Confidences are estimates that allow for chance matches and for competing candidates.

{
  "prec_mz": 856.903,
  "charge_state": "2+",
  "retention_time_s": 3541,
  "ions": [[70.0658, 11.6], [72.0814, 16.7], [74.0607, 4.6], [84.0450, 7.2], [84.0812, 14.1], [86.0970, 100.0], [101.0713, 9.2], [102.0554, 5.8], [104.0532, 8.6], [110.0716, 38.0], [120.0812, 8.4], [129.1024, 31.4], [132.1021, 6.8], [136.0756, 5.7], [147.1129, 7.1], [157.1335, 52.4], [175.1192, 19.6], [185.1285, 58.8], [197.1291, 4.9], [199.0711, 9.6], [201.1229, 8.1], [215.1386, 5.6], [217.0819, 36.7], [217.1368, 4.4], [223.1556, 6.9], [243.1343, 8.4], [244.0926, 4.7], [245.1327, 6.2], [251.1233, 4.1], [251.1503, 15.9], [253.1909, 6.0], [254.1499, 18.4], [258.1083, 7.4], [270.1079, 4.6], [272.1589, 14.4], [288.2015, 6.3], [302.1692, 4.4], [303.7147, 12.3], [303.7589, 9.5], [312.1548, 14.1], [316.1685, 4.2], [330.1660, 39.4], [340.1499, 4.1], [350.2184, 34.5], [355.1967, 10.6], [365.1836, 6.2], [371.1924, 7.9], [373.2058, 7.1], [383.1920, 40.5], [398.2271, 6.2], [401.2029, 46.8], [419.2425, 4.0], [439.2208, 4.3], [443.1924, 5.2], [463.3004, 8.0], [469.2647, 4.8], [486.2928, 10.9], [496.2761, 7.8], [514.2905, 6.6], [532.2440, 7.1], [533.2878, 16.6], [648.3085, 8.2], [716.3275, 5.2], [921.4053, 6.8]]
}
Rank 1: ALSEIMFGSEDNMIR, probability 0.99
Modified residues: none | Calculated monoisotopic mass: 1711.7909 Da | Cleavages seen: 10 of 14 | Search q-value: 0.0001 | Protein: ATP-binding subunit ClpA (ClpA) (FTRO_0050940, A0A3F3H046) | Precursor neutral mass: 1711.791 Da
Identified fragments: 175.1192 y1, 288.2015 y2, 419.2425 y3, 533.2878 y4, 648.3085 y5, 921.4053 y8, 185.1285 b2, 272.1589 b3, 401.2029 b4, 514.2905 b5, 254.1499 b3-H2O, 383.1920 b4-H2O, 496.2761 b5-H2O, 157.1335 a2, 373.2058 a4, 486.2928 a5, 199.0711 int(SE-H2O), 201.1229 int(LS), 215.1386 int(EI-CO), 217.0819 int(SE), 217.1368 int(IM-CO), 243.1343 int(EI), 245.1327 int(IM), 312.1548 int(LSE-H2O), 330.1660 int(LSE), 84.0450 imm E-H2O, 86.0970 imm L/I, 102.0554 imm E, 104.0532 imm M, 120.0812 imm F

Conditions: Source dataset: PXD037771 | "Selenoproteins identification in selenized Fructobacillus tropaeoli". Sample species: Fructobacillus tropaeoli. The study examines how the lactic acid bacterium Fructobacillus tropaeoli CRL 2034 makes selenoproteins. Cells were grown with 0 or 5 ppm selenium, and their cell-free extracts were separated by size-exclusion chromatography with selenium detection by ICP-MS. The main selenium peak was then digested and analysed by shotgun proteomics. Sample details: strain: CRL 2034; material: cell-free extract; medium: MRSf; time: 24 h growth; extract: size-exclusion chromatography selenium peak fraction, trypsin digest. The digest was prepared with trypsin. Acquisition: HCD on Q Exactive HF.